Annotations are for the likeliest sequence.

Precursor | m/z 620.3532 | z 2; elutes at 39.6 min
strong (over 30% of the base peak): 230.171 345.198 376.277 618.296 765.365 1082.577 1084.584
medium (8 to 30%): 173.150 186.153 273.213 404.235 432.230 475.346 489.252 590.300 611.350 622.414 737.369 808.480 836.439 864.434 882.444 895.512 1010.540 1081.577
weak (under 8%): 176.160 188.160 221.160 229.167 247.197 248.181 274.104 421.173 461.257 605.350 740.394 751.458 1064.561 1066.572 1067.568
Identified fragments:
y1+ 376.28
y2+ 475.35
y3+ 622.41
y4+ 751.46
y5+ 808.48
y6+ 895.51
b1+ 345.20
b2+ 432.23
b3+ 489.25
b4+ 618.30
b5+ 765.37
b6+ 864.43
a2+ 404.24
a3+ 461.26
a4+ 590.30
a5+ 737.37
a6+ 836.44
precursor-H2O++ 611.35
internal-SGE 274.10
internal-SGEF 421.17
whole tag 230.17
Assignment: (+229.16)-DSGEFVK(+229.16)
Assignment confidence: very strong
Also possible: none
Formula: C50[13C]8H92N10[15N]2O17 | Calculated monoisotopic mass: 1238.6912 Da | Precursor mass error: +0.5 ppm | Share of listed intensity explained: 74% | Backbone bonds with an ion: 6 of 6 | Source protein: Bent, isoform F (bt, D1YSG0) | Taxon: Drosophila melanogaster | Neutral mass: 1238.692 Da

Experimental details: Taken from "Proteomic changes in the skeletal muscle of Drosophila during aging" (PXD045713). Taxon: Drosophila melanogaster. The sample: run type: fraction series; strain: w1118; material: thorax (skeletal muscle), male; mixed conditions: age 1 week and 8 weeks; fraction: 7. The peptides come from proteins digested with trypsin. The fragmentation method was HCD, and the measurements were made on Orbitrap Fusion.